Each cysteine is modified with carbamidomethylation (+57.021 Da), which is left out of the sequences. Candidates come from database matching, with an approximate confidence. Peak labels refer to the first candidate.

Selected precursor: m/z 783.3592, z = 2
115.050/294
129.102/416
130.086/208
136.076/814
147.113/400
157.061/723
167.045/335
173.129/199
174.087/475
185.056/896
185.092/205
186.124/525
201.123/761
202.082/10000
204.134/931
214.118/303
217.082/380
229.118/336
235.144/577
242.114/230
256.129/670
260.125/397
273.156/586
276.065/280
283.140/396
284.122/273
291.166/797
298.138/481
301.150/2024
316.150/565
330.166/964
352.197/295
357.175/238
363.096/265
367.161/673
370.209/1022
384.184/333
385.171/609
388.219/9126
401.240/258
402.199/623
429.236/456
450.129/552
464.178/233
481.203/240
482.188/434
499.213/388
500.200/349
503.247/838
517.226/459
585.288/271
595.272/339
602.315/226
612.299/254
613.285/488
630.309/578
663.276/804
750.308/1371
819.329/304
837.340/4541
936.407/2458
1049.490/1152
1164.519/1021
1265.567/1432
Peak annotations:
147.113  y1
204.134  y2
291.166  y3
388.219  y4
503.247  y5
663.276  y6
750.308  y7
837.340  y8
936.407  y9
1049.490  y10
1164.519  y11
1265.567  y12
202.082  b2
301.150  b3
402.199  b4
517.226  b5
630.309  b6
129.102  y1-H2O
130.086  y1-NH3
186.124  y2-H2O
370.209  y4-H2O
819.329  y8-H2O
185.056  b2-NH3
283.140  b3-H2O
284.122  b3-NH3
384.184  b4-H2O
385.171  b4-NH3
499.213  b5-H2O
500.200  b5-NH3
612.299  b6-H2O
613.285  b6-NH3
174.087  a2
273.156  a3
602.315  a6
173.129  int. VT-CO
185.092  int. PS
201.123  int. VT
214.118  int. NV
217.082  int. TD
229.118  int. DL
242.114  int. PSG
276.065  int. CD
298.138  int. VTD-H2O
316.150  int. VTD
330.166  int. TDL
363.096  int. SCD
429.236  int. VTDL
450.129  int. SSCD
Likeliest peptide: SNVTDLVSSCDPSGK - very strong
Molecular formula: C62H104N18O27S | Theoretical neutral mass: 1564.7039 Da | Explained intensity: 89% | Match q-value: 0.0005 | Order not shown by the fragments: S1-N2

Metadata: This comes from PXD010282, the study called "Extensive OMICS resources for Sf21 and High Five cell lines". Species listed for the study: Spodoptera frugiperda and Trichoplusia ni. Recorded for this sample: strain: Sf21; material: cells; extract: tryptic peptides, high pH reversed-phase prefractionated; method: MaxQuant Andromeda peak list, HCD FTMS. The enzyme used for digestion was trypsin. The peak lists were processed by MaxQuant, which moves fragments of known charge to their 1+ m/z.